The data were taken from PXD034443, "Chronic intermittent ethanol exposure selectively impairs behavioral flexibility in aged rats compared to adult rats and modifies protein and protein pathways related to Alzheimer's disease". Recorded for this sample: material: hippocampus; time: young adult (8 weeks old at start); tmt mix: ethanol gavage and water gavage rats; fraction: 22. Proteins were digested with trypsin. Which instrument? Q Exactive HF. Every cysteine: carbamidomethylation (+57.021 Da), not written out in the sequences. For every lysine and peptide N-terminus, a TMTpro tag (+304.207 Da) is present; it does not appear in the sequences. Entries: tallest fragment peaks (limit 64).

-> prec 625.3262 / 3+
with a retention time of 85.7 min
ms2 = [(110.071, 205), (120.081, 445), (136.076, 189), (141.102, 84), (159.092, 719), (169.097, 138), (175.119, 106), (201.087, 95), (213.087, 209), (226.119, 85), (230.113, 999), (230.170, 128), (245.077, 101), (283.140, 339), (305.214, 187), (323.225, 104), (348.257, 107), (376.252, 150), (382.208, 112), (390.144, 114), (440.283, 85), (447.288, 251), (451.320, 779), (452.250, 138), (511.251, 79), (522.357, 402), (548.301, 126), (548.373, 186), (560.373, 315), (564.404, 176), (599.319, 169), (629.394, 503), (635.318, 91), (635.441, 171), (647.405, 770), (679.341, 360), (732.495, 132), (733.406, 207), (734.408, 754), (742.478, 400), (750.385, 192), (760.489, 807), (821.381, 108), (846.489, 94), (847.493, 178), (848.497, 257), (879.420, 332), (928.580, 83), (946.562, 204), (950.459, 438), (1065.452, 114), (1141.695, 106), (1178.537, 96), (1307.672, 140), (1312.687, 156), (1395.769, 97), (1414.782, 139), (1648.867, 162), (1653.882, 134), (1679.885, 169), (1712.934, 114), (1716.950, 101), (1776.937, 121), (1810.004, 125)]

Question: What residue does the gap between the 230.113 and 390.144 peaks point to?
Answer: The step is 160.031; cysteine (C) with carbamidomethylation has residue mass 160.031 and matches it.

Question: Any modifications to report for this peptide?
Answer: No reportable modification.

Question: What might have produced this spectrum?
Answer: AALSLPANVEDVCPN (0.99)

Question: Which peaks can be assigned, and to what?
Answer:
* 213.087 = y2-NH3
* 230.113 = y2
* 283.140 = int PAN
* 305.214 = tag ion
* 348.257 = a1
* 376.252 = b1
* 382.208 = int PANV
* 390.144 = y3
* 447.288 = b2
* 511.251 = int PANVE
* 560.373 = b3
* 629.394 = b4-H2O
* 647.405 = b4
* 732.495 = a5
* 742.478 = b5-H2O
* 760.489 = b5
* 928.580 = b7
* 1141.695 = b9

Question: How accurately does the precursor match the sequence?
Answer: The calculated m/z is 625.3265, so the error is -0.4 ppm.

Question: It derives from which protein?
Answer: Ryanodine receptor 2 (Ryr2, B0LPN4), residues 3185 to 3199.